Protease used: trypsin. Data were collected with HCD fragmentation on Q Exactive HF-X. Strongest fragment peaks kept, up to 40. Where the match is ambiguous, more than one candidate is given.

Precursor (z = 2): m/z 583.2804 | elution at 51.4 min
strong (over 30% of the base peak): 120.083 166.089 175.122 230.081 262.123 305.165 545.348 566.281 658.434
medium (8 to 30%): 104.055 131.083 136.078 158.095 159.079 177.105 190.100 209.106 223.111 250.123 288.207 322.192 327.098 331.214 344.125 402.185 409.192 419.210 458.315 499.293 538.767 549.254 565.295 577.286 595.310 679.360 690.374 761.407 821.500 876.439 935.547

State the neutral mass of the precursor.
Result 1164.546 Da; calc: (m/z − 1.00728) × 2.

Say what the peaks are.
  175.12 y1 +R
  331.21 y3 +VG
  577.29 y5 +MD
  690.37 y6 +I
  761.41 y7 +A
  876.44 y8 +D
  159.08 b2 +SA
  158.10 y1-NH3
  131.08 a2
  262.12 a3
  104.06 immonium M

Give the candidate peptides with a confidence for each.
SAMDAIMDVGR
Probability correct: 99%